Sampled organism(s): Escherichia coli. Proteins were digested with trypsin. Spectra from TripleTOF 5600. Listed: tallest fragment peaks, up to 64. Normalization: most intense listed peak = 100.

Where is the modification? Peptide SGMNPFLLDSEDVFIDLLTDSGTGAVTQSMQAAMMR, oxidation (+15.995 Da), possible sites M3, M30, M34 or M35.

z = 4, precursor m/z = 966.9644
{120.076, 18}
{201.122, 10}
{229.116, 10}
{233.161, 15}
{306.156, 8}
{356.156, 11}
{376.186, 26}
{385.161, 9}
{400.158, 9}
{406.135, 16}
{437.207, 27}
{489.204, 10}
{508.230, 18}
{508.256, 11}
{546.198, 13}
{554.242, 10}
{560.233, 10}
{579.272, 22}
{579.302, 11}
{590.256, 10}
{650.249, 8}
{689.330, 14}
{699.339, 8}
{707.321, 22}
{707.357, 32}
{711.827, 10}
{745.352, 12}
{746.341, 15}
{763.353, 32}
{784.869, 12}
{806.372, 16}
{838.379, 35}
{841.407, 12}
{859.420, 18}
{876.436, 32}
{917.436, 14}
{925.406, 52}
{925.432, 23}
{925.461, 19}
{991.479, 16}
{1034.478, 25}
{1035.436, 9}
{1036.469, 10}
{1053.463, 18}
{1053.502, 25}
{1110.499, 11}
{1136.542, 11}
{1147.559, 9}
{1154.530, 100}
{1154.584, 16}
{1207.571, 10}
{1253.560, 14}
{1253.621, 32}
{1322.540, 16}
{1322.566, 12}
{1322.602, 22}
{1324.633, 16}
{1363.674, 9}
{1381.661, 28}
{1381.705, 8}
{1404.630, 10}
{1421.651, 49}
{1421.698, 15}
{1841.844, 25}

Site assignment: M3 (SGM(ox)NPFLLDSEDVFIDLLTDSGTGAVTQSMQAAMMR). Supporting ion data: y8 at 925.406, y10 at 1154.530 and b13 at 1421.651. Fit: M3, not M30. The signal assigned to y8 at 925.406, y10 at 1154.530 and b13 at 1421.651 is compatible with M3 and not with M34. y8 at 925.406, y10 at 1154.530 and b13 at 1421.651 will fit M3 but will not fit M35.

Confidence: firm
Peaks accounted for:
int(VT): 201.12
y2: 306.16
int(FID): 376.19
b4: 406.14
y3: 437.21
y4: 508.23
y5: 579.27
b6: 650.25
y6: 707.32
b7: 763.35
y7: 838.38
b8: 876.44
y8: 925.41
y9-H2O: 1035.44
y9: 1053.46
y10: 1154.53
y11: 1253.56
b12: 1322.57
y12: 1324.63
y13: 1381.66
b13: 1421.65